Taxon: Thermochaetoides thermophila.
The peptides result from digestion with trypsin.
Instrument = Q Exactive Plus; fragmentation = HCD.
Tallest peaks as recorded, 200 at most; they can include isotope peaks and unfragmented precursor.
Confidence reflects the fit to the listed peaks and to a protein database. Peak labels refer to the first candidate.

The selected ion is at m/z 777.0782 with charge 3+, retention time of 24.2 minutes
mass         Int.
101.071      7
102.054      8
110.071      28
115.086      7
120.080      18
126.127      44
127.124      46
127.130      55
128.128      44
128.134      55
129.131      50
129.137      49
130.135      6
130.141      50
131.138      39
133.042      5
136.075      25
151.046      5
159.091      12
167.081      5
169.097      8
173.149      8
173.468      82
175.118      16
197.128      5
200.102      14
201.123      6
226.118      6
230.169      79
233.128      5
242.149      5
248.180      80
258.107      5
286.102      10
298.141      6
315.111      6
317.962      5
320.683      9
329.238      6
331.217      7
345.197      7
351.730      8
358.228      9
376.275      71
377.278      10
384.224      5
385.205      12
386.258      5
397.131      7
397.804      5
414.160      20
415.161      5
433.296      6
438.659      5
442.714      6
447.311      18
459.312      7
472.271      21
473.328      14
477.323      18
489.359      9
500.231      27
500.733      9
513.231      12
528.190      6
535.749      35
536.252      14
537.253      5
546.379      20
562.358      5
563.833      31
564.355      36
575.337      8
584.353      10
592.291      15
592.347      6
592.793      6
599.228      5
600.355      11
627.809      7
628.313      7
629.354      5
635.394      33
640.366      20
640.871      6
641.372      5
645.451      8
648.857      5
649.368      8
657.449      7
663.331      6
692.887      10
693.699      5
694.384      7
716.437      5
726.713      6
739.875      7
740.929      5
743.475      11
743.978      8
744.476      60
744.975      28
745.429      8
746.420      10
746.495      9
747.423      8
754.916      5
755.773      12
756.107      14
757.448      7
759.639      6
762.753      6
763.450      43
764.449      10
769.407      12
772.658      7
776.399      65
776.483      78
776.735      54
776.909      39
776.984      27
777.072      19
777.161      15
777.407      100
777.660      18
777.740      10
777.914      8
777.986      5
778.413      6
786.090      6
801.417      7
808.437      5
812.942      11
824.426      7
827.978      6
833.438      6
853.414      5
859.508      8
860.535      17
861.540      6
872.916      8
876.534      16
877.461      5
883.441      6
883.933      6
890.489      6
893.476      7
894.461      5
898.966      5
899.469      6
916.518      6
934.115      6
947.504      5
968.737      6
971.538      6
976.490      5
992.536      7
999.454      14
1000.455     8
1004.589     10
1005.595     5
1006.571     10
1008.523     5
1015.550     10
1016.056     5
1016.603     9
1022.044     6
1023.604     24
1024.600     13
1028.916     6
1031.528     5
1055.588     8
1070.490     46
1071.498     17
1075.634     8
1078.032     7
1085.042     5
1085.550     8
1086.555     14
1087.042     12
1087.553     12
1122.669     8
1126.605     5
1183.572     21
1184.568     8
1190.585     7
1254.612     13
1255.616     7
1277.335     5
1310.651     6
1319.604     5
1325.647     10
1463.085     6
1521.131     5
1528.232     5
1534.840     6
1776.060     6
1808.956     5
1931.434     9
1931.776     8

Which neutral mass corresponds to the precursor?
That works out to 2328.213 Da: (m/z − 1.00728) × 3.

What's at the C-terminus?
K, that is, lysine.

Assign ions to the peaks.
ion	m/z
y1	376.275
y2	477.323
y3	564.355
y4	635.394
y5	763.450
y6	876.534
y7	1004.589
y8	1075.634
y18(2+)	1022.044
b2	358.228
b3	472.271
b5	640.366
b6	769.407
b8	999.454
b9	1070.490
b10	1183.572
b11	1254.612
b12	1325.647
y2-18	459.312
y5-18	745.429
y5-17	746.420
y6-17	859.508
int(PAE)	298.141
int(LAAQ)	384.224
int(PAEDD)	528.190
int(PAEDDA)	599.228
imm(Q)	101.071
imm(E)	102.054
cleaved tag	230.169
tag reporter	126.127
tag reporter	127.124
tag reporter	127.130
tag reporter	128.128
tag reporter	128.134
tag reporter	129.131
tag reporter	129.137
tag reporter	130.135
tag reporter	130.141
tag reporter	131.138
y1 13C	377.278
b5 13C	641.372
y5-17 13C	747.423
y5 13C	764.449
b8 13C	1000.455
y7 13C	1005.595
b9 13C	1071.498
b10 13C	1184.568
b11 13C	1255.616

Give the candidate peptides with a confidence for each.
1) (tmt)-GANPAEDDALAAQLQASTK(tmt) - probable